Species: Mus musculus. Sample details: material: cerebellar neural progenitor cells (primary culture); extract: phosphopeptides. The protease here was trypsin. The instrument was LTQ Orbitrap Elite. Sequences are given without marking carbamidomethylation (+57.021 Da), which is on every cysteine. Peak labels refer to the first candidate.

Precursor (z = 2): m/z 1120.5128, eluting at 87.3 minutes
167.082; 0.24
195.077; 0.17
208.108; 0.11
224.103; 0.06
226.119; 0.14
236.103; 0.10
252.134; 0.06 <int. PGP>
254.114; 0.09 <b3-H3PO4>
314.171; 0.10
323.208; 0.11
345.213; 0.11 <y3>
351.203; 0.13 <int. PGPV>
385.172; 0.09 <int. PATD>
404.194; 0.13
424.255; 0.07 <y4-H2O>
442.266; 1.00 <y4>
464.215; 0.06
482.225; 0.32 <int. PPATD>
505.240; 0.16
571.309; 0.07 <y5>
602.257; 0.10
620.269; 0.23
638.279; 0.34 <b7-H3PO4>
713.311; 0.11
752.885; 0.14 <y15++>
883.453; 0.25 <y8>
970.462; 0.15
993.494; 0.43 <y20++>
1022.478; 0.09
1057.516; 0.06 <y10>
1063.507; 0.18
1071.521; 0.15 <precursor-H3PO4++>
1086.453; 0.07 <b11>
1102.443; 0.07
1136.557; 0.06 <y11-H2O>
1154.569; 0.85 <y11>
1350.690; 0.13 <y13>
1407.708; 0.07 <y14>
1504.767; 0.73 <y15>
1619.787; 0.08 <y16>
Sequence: SS(ph)PPATDPGPVPSSPSQEPPTK
Estimated confidence: fair
Other possibilities: S(ph)SPPATDPGPVPSSPSQEPPTK (speculative)
Localization is not certain.
From protein: UBX domain-containing protein 1 (Ubxn1, Q922Y1)